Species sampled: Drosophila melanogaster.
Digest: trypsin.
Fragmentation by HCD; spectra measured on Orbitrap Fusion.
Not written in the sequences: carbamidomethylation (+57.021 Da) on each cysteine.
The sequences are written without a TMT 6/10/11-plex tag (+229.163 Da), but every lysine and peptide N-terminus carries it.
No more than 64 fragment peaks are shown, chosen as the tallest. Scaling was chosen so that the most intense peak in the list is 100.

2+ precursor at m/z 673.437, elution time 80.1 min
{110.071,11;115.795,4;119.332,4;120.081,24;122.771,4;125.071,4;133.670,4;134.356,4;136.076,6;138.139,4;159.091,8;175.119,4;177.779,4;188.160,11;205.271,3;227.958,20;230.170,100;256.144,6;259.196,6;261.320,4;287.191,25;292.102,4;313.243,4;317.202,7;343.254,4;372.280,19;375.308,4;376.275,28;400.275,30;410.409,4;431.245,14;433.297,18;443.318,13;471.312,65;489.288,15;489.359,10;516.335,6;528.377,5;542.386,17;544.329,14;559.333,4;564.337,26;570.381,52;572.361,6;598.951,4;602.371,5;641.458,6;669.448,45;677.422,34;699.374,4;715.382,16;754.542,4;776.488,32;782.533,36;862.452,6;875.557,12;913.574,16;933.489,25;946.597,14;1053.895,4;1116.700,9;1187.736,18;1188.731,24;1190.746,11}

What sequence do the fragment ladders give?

Precursor m/z 673.437, charge 2+, neutral mass 1344.859 Da.

y ions, from the C-terminus, starting at water plus a proton (19.018):
y1 376.275: +357.257 = K(+229.16)
y2 433.297: +57.022 = G
y3 564.337: +131.040 = M
y4 677.422: +113.085 = L/I
y5 776.488: +99.066 = V
y6 875.557: +99.069 = V
y7 946.597: +71.040 = A
From the final y ion to the whole peptide (MH+): 399.27 = a gap that could be A + V, or G + L/I, after taking off the terminal +229.16

b-ion series, N-terminus onward, starting at 1.007 (a proton):
b1 287.191: +286.184 = G with the terminal +229.16
b2 400.275: +113.084 = L/I
b3 471.312: +71.037 = A
b4 570.381: +99.069 = V
b5 669.448: +99.067 = V
b6 782.533: +113.085 = L/I
b7 913.574: +131.041 = M
Final b -> MH+ less water: 414.28 = a gap that could be G + K(+229.16)

matched_peptide = GLAVVLMGK; calculated_mass = 1344.857 Da. The mass differences alone cannot distinguish L from I.

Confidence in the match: 99%
Peak labels: 230.170 tag ion | 471.312 b3+ | 570.381 b4+ | 669.448 b5+ | 782.533 b6+ | 677.422 y4+ | 776.488 y5+ | 400.275 b2+ | 376.275 y1+ | 564.337 y3+ | 287.191 b1+ | 372.280 a2+ | 433.297 y2+ | 542.386 a4+ | 913.574 b7+ | 946.597 y7+ | 443.318 a3+ | 875.557 y6+ | 641.458 a5+ | 259.196 a1+ | 754.542 a6+